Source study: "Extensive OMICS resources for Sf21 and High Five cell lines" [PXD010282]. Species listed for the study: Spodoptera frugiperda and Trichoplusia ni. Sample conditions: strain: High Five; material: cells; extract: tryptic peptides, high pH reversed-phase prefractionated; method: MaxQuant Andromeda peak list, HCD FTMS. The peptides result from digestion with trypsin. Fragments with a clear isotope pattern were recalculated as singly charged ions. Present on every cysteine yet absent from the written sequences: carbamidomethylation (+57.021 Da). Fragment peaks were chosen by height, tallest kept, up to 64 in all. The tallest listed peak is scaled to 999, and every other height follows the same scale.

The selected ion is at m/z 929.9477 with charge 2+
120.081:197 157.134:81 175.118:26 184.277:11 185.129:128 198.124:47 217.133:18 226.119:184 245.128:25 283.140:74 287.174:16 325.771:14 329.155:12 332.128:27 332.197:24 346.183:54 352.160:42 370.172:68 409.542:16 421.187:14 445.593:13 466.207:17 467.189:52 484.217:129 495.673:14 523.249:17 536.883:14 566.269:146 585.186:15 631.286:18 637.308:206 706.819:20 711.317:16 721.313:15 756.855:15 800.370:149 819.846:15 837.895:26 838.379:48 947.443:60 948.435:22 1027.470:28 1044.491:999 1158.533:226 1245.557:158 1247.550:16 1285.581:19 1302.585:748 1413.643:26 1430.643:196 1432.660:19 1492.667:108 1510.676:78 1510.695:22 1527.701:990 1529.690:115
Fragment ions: 175.12 y1; 346.18 y3; 566.27 y5; 637.31 y6; 800.37 y7; 947.44 y8; 1044.49 y9; 1158.53 y10; 1245.56 y11; 1302.59 y12; 1430.64 y13; 1527.70 y14; 837.90 y15^2; 185.13 b2; 332.20 b3; 329.16 y3-17; 1027.47 y9-17; 706.82 y13-18^2; 1510.68 y14-17; 157.13 a2; 198.12 internal-PQ-28; 217.13 internal-FP-28; 226.12 internal-PQ; 245.13 internal-FP; 283.14 internal-PQG; 370.17 internal-PQGS; 484.22 internal-PQGSN; 120.08 immonium F
Call: ALFPQGSNPFYAGYGNR
P(correct): 99%
Modifications: none
Calculated mass: 1857.8798 Da
Precursor mass error: +0.5 ppm
Cleavages seen: 13 of 16
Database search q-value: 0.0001
Source protein: phosphatidate phosphatase (LOC113496963, A0A7E5VVL8)
Neutral mass: 1857.881 Da
Stretches of unproven order: A1-L2, G13-Y14, G15-N16